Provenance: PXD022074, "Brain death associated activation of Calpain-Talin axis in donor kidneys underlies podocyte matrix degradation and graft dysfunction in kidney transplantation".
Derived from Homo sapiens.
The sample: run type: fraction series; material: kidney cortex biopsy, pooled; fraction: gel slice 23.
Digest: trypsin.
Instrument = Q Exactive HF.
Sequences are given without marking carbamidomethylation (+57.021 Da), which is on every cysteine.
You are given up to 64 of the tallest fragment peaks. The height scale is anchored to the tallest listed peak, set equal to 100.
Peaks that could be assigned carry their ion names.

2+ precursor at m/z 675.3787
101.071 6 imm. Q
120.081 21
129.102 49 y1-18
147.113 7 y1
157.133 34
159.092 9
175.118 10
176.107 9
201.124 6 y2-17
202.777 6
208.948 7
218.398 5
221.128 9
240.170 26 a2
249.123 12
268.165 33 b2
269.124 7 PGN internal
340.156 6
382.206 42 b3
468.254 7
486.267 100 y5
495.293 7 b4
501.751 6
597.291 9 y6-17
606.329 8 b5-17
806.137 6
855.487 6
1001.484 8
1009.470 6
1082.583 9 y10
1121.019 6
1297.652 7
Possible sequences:
#1 [Delta:H(2)C(2)]-LQNLQLQPGNAK	weak
Observed mass: 1348.743 Da